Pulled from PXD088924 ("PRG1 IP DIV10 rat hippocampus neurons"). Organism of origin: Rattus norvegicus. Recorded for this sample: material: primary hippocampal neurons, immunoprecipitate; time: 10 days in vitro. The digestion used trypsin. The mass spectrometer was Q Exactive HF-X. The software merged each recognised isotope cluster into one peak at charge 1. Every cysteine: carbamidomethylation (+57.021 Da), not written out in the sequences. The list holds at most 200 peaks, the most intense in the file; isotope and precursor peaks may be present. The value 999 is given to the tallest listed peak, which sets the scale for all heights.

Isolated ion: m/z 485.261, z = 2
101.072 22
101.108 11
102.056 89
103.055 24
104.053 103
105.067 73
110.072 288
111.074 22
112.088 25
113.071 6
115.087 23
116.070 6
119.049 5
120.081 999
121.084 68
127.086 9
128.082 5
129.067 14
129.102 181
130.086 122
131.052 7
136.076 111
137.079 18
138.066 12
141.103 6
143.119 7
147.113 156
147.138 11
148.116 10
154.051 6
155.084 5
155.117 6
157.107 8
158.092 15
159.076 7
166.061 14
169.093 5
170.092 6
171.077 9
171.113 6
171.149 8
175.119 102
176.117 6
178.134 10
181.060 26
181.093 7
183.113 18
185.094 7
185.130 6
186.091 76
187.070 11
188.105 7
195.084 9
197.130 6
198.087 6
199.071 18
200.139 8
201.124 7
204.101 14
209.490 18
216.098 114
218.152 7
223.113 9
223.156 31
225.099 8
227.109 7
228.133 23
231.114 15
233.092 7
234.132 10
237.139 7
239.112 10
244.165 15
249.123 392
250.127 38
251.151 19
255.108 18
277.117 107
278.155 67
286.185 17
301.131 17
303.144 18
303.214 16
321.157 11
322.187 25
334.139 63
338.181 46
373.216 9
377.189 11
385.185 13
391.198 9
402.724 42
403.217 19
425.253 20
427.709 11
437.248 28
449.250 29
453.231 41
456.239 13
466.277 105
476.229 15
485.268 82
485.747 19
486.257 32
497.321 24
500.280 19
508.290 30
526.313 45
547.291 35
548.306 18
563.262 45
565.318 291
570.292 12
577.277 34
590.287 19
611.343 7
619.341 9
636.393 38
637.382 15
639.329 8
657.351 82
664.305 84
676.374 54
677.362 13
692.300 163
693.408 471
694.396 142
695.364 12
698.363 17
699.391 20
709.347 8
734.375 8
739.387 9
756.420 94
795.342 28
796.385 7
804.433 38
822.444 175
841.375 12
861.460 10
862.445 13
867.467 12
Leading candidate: FEGAVYRK (99%)
Molecular formula: C45H68N12O12
Protein match: Trifunctional purine biosynthetic protein adenosine-3 (Gart, A6JLG8)
Residues: 412-419
Neutral mass: 968.507 Da
Order taken from the database: A4-V5
Explained peaks: 101.072 (GA-CO internal), 101.108 (imm K), 102.056 (imm E), 112.088 (imm R-NH3), 120.081 (imm F), 121.084 (imm F M+1), 129.067 (GA internal), 129.102 (y1-H2O), 130.086 (y1-NH3), 136.076 (imm Y), 137.079 (imm Y M+1), 143.119 (AV-CO internal), 147.113 (y1), 148.116 (y1 M+1), 159.076 (EG-CO internal), 171.113 (AV internal), 187.070 (EG internal), 228.133 (GAV internal), 249.123 (a2), 250.127 (a2 M+1), 277.117 (b2), 286.185 (y2-NH3), 303.214 (y2), 334.139 (b3), 391.198 (GAVY internal), 402.724 (y7-H2O++), 403.217 (y7-NH3++), 449.250 (y3-NH3), 466.277 (y3), 636.393 (y5), 676.374 (y6-NH3), 693.408 (y6), 804.433 (y7-H2O), 822.444 (y7)